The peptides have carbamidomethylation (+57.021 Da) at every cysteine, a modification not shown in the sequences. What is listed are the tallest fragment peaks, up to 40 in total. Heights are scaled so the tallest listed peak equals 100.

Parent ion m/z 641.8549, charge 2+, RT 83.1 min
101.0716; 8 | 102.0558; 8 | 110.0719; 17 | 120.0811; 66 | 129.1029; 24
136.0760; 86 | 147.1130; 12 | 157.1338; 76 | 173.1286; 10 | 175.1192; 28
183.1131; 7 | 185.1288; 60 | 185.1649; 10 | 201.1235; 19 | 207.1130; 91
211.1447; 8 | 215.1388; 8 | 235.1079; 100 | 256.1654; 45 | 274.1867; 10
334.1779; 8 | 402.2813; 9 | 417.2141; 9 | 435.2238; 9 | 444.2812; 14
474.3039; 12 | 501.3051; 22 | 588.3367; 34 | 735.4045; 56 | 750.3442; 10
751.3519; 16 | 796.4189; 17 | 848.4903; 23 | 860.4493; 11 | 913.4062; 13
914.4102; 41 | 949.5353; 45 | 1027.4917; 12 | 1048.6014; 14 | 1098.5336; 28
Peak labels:
120.0811  F immonium
129.1029  y1-H2O+
136.0760  Y immonium
147.1130  y1+
173.1286  internal-VT-CO
183.1131  internal-VT-H2O
201.1235  internal-VT
207.1130  a2+
215.1388  internal-TL
235.1079  b2+
334.1779  b3+
417.2141  b4-H2O+
435.2238  b4+
444.2812  y4+
501.3051  y5+
588.3367  y6+
735.4045  y7+
848.4903  y8+
949.5353  y9+
1048.6014  y10+
ID: AYVTLFSGPSLK
Reliability: very strong
Chemical formula: C61H95N13O17; Precursor error: -1.3 ppm; Matched intensity: 60%; Species: Paracoccus denitrificans; Precursor neutral mass: 1281.695 Da

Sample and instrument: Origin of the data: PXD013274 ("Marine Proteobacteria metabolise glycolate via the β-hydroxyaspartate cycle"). Biological source: Paracoccus denitrificans PD1222. Recorded for this sample: strain: PD1222; material: cells; time: mid-exponential phase; extract: SDS lysate, tryptic peptides (SP3). Proteolysis was carried out with trypsin. Instrument = Q Exactive.